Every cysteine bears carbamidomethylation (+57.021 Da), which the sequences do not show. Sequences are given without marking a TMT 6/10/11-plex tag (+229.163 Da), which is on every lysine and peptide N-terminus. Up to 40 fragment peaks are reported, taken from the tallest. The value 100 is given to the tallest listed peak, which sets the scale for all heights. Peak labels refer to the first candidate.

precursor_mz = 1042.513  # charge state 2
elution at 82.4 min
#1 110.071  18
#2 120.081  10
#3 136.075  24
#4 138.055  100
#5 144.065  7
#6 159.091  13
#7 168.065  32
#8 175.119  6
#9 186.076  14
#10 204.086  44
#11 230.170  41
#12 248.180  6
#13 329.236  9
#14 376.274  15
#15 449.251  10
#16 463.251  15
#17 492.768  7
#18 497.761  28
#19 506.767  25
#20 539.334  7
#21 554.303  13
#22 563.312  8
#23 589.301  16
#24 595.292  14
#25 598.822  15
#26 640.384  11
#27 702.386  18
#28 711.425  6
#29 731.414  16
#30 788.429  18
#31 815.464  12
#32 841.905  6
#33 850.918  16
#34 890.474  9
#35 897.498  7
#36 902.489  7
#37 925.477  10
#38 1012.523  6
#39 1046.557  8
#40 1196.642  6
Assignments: b1 (329.24) | b5 (731.41) | b6 (788.43) | b7 (925.48) | b8 (1012.52) | b9++ (563.31) | b10 (1196.64) | b10++ (598.82) | b15++ (850.92) | b9-H2O++ (554.30) | b15-H2O++ (841.91) | a7 (897.50) | immonium H (110.07) | immonium F (120.08) | intact tag (230.17)
Proposed sequence: VTSVDGHSLASSNTDFAF [high]
Cleavages seen: 8 of 17
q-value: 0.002
Precursor neutral mass: 2083.011 Da
Peptide ends: one end was not made by the enzyme
Residues whose order the peaks leave open: T2-D5, S11-D15, F16-F18

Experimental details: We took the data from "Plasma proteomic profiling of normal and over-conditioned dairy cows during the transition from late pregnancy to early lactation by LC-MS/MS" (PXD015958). Species sampled: Bos taurus. Sample details: strain: Holstein; material: blood plasma. Protein cleavage by trypsin. The instrument was Q Exactive Plus.